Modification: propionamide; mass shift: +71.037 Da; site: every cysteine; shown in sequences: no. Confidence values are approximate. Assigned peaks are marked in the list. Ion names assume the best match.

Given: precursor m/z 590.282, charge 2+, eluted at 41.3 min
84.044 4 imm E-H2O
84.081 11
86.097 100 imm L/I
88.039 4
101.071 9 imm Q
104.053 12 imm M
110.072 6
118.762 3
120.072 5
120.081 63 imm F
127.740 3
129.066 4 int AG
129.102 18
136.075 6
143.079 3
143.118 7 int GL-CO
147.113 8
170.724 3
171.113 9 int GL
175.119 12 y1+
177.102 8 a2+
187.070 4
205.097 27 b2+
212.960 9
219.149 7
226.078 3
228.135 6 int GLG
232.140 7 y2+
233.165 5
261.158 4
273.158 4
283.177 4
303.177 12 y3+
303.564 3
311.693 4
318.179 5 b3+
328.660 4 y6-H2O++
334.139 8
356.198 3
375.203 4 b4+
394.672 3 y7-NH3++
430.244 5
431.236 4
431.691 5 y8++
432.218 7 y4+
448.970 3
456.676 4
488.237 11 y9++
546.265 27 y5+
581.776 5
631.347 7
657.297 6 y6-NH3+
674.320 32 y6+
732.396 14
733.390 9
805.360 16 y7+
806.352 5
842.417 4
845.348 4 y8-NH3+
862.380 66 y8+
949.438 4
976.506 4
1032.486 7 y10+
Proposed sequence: FGLGMQNEAGR
Confidence in the match: high, 99%
Not ruled out: none close
Modifications: none
Molecular formula: C49H78N16O16S
Calculated monoisotopic mass: 1178.5502 Da
Explained intensity: 70%
Cleavages seen: 10 of 10
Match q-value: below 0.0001
From protein: Craniofacial development protein 2 (CFDP2, O02751)
Protein's organism: Bos taurus
Observed mass: 1178.549 Da
Order not fixed by the main ion series: none

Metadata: The origin of the sample is Bos taurus. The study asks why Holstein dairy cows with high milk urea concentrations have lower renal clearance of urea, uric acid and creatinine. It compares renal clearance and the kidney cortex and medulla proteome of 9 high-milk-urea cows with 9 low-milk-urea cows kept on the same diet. Sample conditions: strain: German Holstein; material: kidney cortex and medulla; medium: total mixed ration, 15% crude protein. Protein digestion was performed with trypsin. The spectra were recorded on Q Exactive HF.